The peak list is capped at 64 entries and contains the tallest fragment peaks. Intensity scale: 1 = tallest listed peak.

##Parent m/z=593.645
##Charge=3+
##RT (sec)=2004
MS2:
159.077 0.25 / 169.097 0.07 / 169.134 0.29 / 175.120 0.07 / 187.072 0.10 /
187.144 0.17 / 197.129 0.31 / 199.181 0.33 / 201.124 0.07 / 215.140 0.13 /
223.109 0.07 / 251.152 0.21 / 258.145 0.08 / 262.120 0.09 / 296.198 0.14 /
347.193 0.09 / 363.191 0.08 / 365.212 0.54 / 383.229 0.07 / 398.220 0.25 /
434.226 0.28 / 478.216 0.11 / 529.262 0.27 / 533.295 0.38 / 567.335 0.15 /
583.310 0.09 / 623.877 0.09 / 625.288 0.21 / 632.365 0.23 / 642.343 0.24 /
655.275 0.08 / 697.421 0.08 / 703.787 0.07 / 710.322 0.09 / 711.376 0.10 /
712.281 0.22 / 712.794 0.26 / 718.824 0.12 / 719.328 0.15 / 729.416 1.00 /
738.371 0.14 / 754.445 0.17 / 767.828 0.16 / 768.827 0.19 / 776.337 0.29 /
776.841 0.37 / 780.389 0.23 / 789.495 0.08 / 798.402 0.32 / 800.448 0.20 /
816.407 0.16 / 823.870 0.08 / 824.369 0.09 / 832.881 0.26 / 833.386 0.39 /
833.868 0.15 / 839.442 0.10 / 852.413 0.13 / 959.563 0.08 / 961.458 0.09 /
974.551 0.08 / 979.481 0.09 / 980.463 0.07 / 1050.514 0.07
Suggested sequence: IHFMLSSYAPVVSAEK
Certainty: 99%
Theoretical neutral mass: 1777.9073 Da
Bonds covered: 11 of 15
Precursor neutral mass: 1777.913 Da
Assignments:
| m/z | ion |
|---|---|
| 251.152 | b2 |
| 258.145 | y2-H2O |
| 296.198 | internal PVV |
| 347.193 | y3 |
| 365.212 | y7++ |
| 383.229 | internal PVVS |
| 398.220 | b3 |
| 434.226 | y4 |
| 529.262 | b4 |
| 533.295 | y5 |
| 583.310 | internal PVVSAE |
| 632.365 | y6 |
| 642.343 | b5 |
| 729.416 | y7 |
| 798.402 | b7-H2O |
| 800.448 | y8 |
| 816.407 | b7 |
| 961.458 | b8-H2O |
| 979.481 | b8 |
| 1050.514 | b9 |

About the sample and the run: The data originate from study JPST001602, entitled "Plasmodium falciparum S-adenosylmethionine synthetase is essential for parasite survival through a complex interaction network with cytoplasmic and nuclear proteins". Sample conditions: organism: Plasmodium falciparum; strain: NF54; extract: streptavidin pull-down of biotinylated proteins; method: nanoLC-MS/MS Orbitrap Exploris 480 DDA positive mode. For digestion, trypsin was used. Peptides were fragmented with HCD.